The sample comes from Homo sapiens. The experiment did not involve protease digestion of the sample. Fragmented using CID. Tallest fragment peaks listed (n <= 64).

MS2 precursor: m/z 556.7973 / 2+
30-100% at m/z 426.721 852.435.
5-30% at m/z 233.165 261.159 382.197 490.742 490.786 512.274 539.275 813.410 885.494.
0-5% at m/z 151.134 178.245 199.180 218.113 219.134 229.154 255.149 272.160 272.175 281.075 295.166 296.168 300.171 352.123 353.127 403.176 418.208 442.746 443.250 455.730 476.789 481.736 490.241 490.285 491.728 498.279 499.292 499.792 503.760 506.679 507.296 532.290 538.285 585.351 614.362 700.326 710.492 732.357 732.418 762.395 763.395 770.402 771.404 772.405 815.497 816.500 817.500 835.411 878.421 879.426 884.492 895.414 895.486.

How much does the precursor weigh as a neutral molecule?
A neutral mass of 1111.580 Da follows from (m/z − 1.00728) × 2.

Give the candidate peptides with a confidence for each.
FLPARFYQA [0.99]

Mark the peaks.
218.113 is y_2, 852.435 is y_7, 426.721 is y_7++, 261.159 is b_2, 585.351 is b_5, 732.418 is b_6, 895.486 is b_7, 512.274 is b_8++, 835.411 is y_7-NH3, 418.208 is y_7-NH3++, 503.760 is b_8-NH3++, 233.165 is a_2

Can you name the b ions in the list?
b2, b5, b6, b7 and b8.

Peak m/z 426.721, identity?
For m/z 426.721, the assignment is y_7++: the last 7 residues (PARFYQA), charge 2+.